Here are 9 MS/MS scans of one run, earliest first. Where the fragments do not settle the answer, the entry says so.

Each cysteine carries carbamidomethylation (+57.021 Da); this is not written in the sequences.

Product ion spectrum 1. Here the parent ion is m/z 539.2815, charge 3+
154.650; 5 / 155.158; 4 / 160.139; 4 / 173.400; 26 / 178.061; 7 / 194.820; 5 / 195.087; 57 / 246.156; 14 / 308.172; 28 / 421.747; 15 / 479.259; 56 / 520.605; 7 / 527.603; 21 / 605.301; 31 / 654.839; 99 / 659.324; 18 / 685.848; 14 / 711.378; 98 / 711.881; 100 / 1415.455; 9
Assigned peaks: y12^2 iso1 (711.881); y11^2 (654.839); y12^2 (711.378); b2 (195.087); y8^2 (479.259); y10^2 (605.301); b3 (308.172); b6 (659.324); y7^2 (421.747); y2 (246.156); b12^2 (685.848)
Best candidate: GHIVHDDRPTLEAR, 90%
Chemical formula: C68H110N24O22
Calculated mass: 1614.8227 Da
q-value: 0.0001
Protein match: Phospho-2-dehydro-3-deoxyheptonate aldolase (aroH1, A0A0D8FY20)
Location: 134-147
Observed mass: 1614.823 Da

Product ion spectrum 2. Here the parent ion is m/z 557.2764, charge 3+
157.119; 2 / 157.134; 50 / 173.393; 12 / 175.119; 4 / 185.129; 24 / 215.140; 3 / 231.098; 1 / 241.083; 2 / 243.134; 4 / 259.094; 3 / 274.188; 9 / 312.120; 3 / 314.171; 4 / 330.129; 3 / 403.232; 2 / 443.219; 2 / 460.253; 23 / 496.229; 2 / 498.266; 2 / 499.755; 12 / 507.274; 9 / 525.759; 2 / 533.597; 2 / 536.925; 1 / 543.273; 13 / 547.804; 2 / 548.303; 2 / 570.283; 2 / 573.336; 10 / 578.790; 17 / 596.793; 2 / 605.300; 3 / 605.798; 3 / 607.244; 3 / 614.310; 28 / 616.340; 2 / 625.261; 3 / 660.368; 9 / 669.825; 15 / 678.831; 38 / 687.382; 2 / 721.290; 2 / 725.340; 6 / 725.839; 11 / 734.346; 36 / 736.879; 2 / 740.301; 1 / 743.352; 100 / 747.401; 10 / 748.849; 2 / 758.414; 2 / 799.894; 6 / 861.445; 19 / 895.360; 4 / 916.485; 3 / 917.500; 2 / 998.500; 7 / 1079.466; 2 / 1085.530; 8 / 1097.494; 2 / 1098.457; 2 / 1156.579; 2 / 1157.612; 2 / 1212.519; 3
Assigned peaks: y14^2 (743.352); a2 (157.134); y13^2 (678.831); y14-H2O^2 (734.346); y12^2 (614.310); b2 (185.129); y4 (460.253); y8 (861.445); y11^2 (578.790); y13-H2O^2 (669.825); y10^2 (543.273); y9^2 (499.755); y7 (747.401); y5 (573.336); y2 (274.188); y6 (660.368); y10 (1085.530); y9 (998.500); y15^2 (799.894); b3 (314.171); y1 (175.119); internal-LE (243.134); y12-H2O^2 iso1 (605.798); internal-LE-CO (215.140); internal-EEA (330.129); internal-EEA-H2O (312.120); internal-EE (259.094); y12-H2O^2 (605.300); y11-NH3^2 (570.283); b11 (1097.494); b11-H2O (1079.466); b4 (443.219); internal-EE-H2O (241.083); y15^3 (533.597); y11 (1156.579); y3 (403.232); internal-EE-CO (231.098)
Best candidate: ALEEAASHNSSIGEVR, 99%
Chemical formula: C68H112N22O27
Calculated mass: 1668.8067 Da
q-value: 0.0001
Protein match: alanine--glyoxylate transaminase (davT2, A0A0D8FY66)
Location: 337-352
Observed mass: 1668.807 Da

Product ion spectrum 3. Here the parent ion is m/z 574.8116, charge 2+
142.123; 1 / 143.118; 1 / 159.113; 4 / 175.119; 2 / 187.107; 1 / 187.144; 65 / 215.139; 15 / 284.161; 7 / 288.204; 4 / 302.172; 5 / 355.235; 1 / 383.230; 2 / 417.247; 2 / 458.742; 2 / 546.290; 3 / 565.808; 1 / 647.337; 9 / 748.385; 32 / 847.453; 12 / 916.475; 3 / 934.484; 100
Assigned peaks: y8 (934.484); a2 (187.144); y6 (748.385); b2 (215.139); y7 (847.453); y5 (647.337); b3-H2O (284.161); b3 (302.172); internal-SV-CO (159.113); y2 (288.204); y4 (546.290); y8-H2O (916.475); b4-H2O (383.230); y1 (175.119); y3 (417.247); y8-H2O^2 (458.742); internal-SV (187.107); prec-H2O^2 (565.808)
Best candidate: TISVTTEEIR, 99%
Chemical formula: C48H85N13O19
Calculated mass: 1147.6085 Da
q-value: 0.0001
Protein match: Cell shape-determining protein MreB (mreB1, A0A0D8FY42)
Location: 243-252
Observed mass: 1147.609 Da

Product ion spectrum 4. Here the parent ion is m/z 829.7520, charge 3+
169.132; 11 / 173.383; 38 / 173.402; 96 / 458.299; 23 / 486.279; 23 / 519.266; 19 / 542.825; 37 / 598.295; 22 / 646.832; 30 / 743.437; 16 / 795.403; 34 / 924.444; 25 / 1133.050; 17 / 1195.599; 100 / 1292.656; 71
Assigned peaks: b12 (1195.599); y11 (1292.656); y11^2 (646.832)
Best candidate: HAEVIMALASTAAMIESCALEIR, 60%
Observed mass: 2486.234 Da

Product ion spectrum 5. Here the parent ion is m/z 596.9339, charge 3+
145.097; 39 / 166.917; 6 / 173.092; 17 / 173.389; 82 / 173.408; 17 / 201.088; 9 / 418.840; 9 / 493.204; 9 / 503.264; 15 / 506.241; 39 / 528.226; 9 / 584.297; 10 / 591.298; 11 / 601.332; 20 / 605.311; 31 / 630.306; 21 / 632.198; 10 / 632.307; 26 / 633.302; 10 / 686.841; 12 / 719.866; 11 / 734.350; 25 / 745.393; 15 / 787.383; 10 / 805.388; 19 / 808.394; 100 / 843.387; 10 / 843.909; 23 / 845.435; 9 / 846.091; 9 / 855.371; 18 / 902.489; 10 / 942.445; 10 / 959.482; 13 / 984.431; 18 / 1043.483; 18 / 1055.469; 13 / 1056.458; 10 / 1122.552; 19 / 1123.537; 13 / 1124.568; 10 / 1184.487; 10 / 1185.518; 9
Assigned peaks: y4 (506.241); y5 (605.311); y6 (734.350); y7 (805.388); b8 (855.371); y7-H2O (787.383); b11 (1184.487); b10^2 (528.226)
Best candidate: GM[Oxidation]DHVIDAEAEVMEAR, 90%
Chemical formula: C72H117N21O28S2
Calculated mass: 1787.7818 Da
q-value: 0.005
Protein match: Endoribonuclease YbeY (ybeY, A0A0D8FUP2)
Location: 147-162
Observed mass: 1787.780 Da

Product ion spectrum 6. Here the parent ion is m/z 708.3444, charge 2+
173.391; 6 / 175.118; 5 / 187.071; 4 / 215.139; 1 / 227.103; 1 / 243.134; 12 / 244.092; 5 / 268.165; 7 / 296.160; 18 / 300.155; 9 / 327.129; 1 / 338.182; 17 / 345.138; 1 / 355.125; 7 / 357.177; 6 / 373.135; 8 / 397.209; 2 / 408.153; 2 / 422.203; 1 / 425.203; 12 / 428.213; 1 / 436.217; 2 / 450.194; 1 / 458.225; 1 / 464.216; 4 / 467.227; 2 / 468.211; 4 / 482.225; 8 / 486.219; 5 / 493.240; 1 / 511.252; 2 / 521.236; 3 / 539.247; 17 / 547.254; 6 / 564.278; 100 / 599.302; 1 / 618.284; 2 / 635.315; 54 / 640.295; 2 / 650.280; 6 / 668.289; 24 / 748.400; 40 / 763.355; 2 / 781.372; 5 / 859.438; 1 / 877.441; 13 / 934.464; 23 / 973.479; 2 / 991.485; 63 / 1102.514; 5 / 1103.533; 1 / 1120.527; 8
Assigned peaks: y4 (564.278); y9 (991.485); y5 (635.315); y6 (748.400); b7 (668.289); y8 (934.464); b3 (296.160); y2 (338.182); b6 (539.247); y7 (877.441); internal-LE (243.134); b4 (425.203); internal-LEG (300.155); b5 (482.225); internal-EGGE (373.135); y10 (1120.527); a3 (268.165); internal-LEGG (357.177); b7-H2O (650.280); y4-NH3 (547.254); b8 (781.372); y10-H2O (1102.514); y1 (175.118); internal-EGG (244.092); internal-EG (187.071); b5-H2O (464.216); b6-H2O (521.236); a6 (511.252); a7 (640.295); y9-H2O (973.479); a4 (397.209); y5-NH3 (618.284); y3 (467.227); internal-PE (227.103); y7-H2O (859.438); internal-LE-CO (215.139)
Best candidate: [Gln->pyro-Glu]-QALEGGELAPEYR, 99%
Chemical formula: C62H94N16O22
Calculated mass: 1414.6729 Da
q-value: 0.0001
Protein match: 30S ribosomal protein S1 (rpsA, A0A0D8FSJ1)
Location: 371-383
Observed mass: 1414.674 Da

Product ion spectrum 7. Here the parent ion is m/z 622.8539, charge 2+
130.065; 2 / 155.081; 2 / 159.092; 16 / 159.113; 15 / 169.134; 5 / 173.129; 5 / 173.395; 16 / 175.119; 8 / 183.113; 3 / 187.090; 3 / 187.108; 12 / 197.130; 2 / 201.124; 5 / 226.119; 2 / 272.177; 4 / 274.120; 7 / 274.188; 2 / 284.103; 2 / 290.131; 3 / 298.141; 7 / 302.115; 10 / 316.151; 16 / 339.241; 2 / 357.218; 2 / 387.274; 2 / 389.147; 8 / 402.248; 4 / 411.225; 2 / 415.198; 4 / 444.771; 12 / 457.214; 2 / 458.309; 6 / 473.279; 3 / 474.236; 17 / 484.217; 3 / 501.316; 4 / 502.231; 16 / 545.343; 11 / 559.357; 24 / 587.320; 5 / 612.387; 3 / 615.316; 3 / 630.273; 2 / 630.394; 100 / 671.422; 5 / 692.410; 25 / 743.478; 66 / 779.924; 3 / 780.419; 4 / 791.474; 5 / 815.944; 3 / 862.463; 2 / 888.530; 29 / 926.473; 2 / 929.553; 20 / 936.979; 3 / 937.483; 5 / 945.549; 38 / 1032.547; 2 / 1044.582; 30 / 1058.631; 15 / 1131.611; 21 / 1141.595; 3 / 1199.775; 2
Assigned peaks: y6 (630.394); y7 (743.478); y9 (1044.582); y5 (559.357); y10 (1131.611); y8 (929.553); a4 (474.236); b4 (502.231); b3 (316.151); W immonium (159.092); internal-DW (302.115); y1 (175.119); internal-SDW (389.147); internal-DW-CO (274.120); b3-H2O (298.141); y4 (458.309); b2 (201.124); a5 (587.320); a2 (173.129); internal-DWI (415.198); y6-H2O (612.387); b5 (615.316); b2-H2O (183.113); b4-H2O (484.217); y2 (274.188); y3 (387.274)
Best candidate: LSDWIATALVR, 99%
Chemical formula: C57H93N15O16
Calculated mass: 1243.6925 Da
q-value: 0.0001
Protein match: Uncharacterized protein (FEAC_03810, A0A0D8FXK9)
Location: 115-125
Observed mass: 1243.693 Da

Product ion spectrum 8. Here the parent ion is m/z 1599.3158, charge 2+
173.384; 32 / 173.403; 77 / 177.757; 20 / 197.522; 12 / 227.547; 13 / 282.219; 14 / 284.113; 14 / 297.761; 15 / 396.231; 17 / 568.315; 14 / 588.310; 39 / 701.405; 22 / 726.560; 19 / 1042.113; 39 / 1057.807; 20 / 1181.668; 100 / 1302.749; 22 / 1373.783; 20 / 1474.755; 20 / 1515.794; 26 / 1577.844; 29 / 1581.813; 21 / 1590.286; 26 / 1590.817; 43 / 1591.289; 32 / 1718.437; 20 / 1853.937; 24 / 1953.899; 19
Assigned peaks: y13 (1181.668); prec-NH3^2 (1590.817); y6 (588.310); prec-H2O^2 (1590.286); y7 (701.405); b15 (1474.755)
Best candidate: APSGTEFLGLSALTEFSGGGHPAAAAVIGPTTGR, 60%
Observed mass: 3196.617 Da

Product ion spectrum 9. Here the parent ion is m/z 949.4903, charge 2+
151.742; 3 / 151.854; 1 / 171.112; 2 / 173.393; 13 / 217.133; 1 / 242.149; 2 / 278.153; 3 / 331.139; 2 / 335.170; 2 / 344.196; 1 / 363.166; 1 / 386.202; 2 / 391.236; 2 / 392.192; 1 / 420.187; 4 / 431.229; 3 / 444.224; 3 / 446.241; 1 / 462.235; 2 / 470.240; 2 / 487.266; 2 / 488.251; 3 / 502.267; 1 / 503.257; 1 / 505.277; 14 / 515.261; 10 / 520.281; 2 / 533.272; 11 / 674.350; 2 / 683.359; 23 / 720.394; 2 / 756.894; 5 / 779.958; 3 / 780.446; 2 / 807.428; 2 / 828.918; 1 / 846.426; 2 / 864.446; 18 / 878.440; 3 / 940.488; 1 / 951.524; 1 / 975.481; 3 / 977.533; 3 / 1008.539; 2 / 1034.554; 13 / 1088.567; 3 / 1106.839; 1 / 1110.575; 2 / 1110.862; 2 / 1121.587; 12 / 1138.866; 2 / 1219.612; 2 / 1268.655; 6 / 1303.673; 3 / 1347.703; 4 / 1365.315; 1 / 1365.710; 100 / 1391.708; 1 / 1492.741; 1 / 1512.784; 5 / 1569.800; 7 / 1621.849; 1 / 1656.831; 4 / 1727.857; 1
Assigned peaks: y13 (1365.710); y13^2 (683.359); y8 (864.446); a6 (505.277); y10 (1034.554); y11 (1121.587); b6 (533.272); b6-H2O (515.261); y15 (1569.800); y12 (1268.655); y14 (1512.784); y14^2 (756.894); y16 (1656.831); y13-H2O (1347.703); y9 (977.533); y2 (278.153); y7 (807.428); b2 (171.112); b3 (242.149); y6 (720.394); b5 (386.202); y3 (391.236); y4 (520.281); y13-H2O^2 (674.350); y4-H2O (502.267); y17 (1727.857); prec-H2O^2 (940.488); y16^2 (828.918); internal-ASGF (363.166); y4-NH3 (503.257)
Best candidate: GIASGFPFSGIGSSLEIMK, 99%
Chemical formula: C86H136N20O26S
Calculated mass: 1896.9655 Da
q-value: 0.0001
Protein match: (S)-3-amino-2-methylpropionate transaminase (davT1, A0A0D8FYL7)
Location: 262-280
Observed mass: 1896.966 Da

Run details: The biological source of the sample is Ferrimicrobium acidiphilum DSM 19497. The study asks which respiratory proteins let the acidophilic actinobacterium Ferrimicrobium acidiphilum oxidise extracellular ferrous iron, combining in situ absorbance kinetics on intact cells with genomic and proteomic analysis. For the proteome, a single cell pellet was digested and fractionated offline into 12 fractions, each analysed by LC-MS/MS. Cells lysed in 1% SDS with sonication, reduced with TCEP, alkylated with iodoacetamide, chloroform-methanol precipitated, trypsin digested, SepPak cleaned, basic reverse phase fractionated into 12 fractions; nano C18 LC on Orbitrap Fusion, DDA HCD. Sample details: run type: fraction series; strain: DSM 19497; material: cells; fraction: basic reverse phase fraction 04. The digesting enzyme was trypsin. Instrument: Orbitrap Fusion (fragmentation by HCD).